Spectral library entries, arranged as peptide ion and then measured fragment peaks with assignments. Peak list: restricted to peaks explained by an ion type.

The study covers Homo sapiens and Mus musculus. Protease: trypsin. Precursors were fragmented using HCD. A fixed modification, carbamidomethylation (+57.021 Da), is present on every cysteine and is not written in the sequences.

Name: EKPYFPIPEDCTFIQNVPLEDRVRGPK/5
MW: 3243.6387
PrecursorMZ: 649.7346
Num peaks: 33
120.081 100 immonium F
129.102 20 y1-H2O+
136.076 21 immonium Y
147.113 11 y1+
199.108 19 internal-PE-CO
227.102 22 internal-PE
240.134 10 b2-H2O+
261.125 8 internal-PY
342.129 17 internal-PED
355.199 8 b3+
372.688 15 b6-H2O++
381.694 22 b6++
408.193 9 internal-PYF
583.835 72 y10++
618.331 9 internal-PYFPI
633.372 14 y11++
647.321 18 b5-H2O+
665.329 25 b5+
690.389 49 y12++
745.411 9 y13-H2O++
745.906 19 y13-NH3++
746.407 21 y13-NH3++ M+1
754.419 66 y13++
762.385 8 b6+
790.737 85 y20+++
810.962 34 y14++
857.452 10 b7-H2O+
875.467 15 b7+
884.499 23 y15++
935.022 13 y16++
1015.050 14 y17++
1072.554 36 y18++
1137.077 19 y19++
Estimated confidence: very high